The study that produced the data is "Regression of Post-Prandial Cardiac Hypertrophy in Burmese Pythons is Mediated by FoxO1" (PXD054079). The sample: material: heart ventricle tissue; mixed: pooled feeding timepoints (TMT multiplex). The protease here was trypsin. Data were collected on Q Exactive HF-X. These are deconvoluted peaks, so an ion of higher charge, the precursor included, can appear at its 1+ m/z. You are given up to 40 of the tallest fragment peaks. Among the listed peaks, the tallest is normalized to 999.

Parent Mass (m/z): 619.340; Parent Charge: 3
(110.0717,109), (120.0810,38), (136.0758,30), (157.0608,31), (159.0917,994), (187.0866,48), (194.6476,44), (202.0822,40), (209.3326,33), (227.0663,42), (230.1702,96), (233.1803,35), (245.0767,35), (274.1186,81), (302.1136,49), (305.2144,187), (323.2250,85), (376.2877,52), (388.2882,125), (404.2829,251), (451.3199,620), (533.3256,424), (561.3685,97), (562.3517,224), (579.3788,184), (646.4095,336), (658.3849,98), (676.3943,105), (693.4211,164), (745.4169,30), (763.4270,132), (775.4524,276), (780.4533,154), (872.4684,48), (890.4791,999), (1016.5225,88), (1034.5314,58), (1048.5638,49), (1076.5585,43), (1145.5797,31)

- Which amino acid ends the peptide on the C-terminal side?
  Lysine, symbol K.

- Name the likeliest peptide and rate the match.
  * [TMTpro]-VELEDWSNQK[TMTpro], 0.99

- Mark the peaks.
  imm W = 159.0917; SN internal = 202.0822; ED-H2O internal = 227.0663; ED internal = 245.0767; WS internal = 274.1186; DW internal = 302.1136; whole tag = 305.2144; a(1) = 376.2877; b(1) = 404.2829; y(1) = 451.3199; b(2) = 533.3256; y(2)-H2O = 561.3685; y(2)-NH3 = 562.3517; y(2) = 579.3788; b(3) = 646.4095; y(3)-NH3 = 676.3943; y(3) = 693.4211; y(4)-NH3 = 763.4270; b(4) = 775.4524; y(4) = 780.4533; b(5)-H2O = 872.4684; b(5) = 890.4791; a(6) = 1048.5638; b(6) = 1076.5585; b(7)-H2O = 1145.5797

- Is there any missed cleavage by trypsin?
  The peptide contains none.

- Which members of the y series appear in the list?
  y1, y2, y3 and y4.